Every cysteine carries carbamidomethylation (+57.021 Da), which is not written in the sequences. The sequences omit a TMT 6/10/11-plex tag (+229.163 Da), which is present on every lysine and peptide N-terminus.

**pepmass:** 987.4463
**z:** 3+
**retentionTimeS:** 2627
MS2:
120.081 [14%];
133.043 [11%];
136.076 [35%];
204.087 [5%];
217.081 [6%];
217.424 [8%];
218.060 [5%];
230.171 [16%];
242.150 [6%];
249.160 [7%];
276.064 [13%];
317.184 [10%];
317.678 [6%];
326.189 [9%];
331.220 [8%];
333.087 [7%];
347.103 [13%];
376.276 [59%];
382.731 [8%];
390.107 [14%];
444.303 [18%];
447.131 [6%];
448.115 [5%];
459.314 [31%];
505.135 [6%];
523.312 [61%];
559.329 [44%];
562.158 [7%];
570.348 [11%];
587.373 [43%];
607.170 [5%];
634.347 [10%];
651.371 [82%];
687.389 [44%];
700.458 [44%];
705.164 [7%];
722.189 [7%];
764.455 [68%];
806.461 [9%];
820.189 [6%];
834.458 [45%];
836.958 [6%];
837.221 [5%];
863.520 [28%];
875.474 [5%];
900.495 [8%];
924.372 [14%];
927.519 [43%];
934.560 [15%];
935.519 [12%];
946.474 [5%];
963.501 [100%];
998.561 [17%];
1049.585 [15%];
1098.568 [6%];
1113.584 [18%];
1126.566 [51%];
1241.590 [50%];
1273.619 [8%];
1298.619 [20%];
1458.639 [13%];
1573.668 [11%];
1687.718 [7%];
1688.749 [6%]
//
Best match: TIDQFEYDGCDNCDAYLQM(+15.99)K [confident, 99%]
Elemental formula: C120[13C]8H192N28[15N]2O44S3
Precursor error: +3.1 ppm
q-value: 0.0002
Order not shown by the fragments: none
Labelled peaks:
120.081,Imm-F
133.043,Imm-C(cam)
136.076,Imm-Y
218.060,int(GC)
230.171,tag ion
242.150,int(LQ)
276.064,int(CD)
317.678,y3-NH3++
326.189,y3++
331.220,b1
333.087,int(DGC)
347.103,int(CDA)
376.276,y1
382.731,y4++
390.107,int(CDN)
444.303,b2
447.131,int(GCDN)
448.115,int(DGCD)
459.314,y2-CH4SO
505.135,int(DNCD)
523.312,y2
559.329,b3
587.373,y3-CH4SO
634.347,y3-NH3
651.371,y3
687.389,b4
700.458,y4-CH4SO
764.455,y4
806.461,a5
834.458,b5
863.520,y5-CH4SO
927.519,y5
934.560,y6-CH4SO
946.474,b6-NH3
963.501,b6
998.561,y6
1049.585,y7-CH4SO
1098.568,a7
1113.584,y7
1126.566,b7
1241.590,b8
1273.619,y8
1298.619,b9
1458.639,b10
1573.668,b11
1687.718,b12

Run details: Sample organism: Rattus norvegicus. For digestion, trypsin was used. Spectra were recorded on Q Exactive HF using HCD fragmentation.